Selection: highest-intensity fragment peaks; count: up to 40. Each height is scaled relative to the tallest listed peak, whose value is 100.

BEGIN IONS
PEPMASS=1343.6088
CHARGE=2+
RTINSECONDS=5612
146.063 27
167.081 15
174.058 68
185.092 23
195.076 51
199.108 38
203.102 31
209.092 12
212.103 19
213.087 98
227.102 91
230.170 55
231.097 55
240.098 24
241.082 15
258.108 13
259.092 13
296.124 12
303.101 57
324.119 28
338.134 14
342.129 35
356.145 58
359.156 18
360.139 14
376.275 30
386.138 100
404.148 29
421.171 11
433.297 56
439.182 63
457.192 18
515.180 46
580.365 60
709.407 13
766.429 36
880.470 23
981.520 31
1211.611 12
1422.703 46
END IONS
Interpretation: (ac)-METEQPEETFPNTETNGEFGK(tmt) - 0.99
Error: +2.8 ppm
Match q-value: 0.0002
From protein: Heterogeneous nuclear ribonucleoprotein K (HNRNPK, P61978)
Position in protein: 1-21
Organism: Homo sapiens
Order not shown by the fragments: E4-F10, P11-N12, T13-E14
Ions assigned:
376.28 → y1
433.30 → y2
580.37 → y3
709.41 → y4
766.43 → y5
880.47 → y6
981.52 → y7
1211.61 → y9
1422.70 → y11
174.06 → b1
303.10 → b2
404.15 → b3
386.14 → b3-H2O
515.18 → b4-H2O
146.06 → a1
199.11 → int. PE-CO
203.10 → int. ET-CO
209.09 → int. PE-H2O
212.10 → int. PN
213.09 → int. ET-H2O
227.10 → int. PE
231.10 → int. ET
240.10 → int. EQ-H2O
241.08 → int. EE-H2O
258.11 → int. EQ
259.09 → int. EE
338.13 → int. PEE-H2O
342.13 → int. ETE-H2O
356.15 → int. PEE
359.16 → int. TEQ
360.14 → int. ETE
457.19 → int. PEET
230.17 → cleaved tag

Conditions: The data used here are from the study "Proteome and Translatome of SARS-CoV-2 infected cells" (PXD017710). Sample origin: Homo sapiens. Sample details: run type: fraction series; material: cells; fraction: 1. The protease used was trypsin. Which instrument and fragmentation? Q Exactive HF and HCD.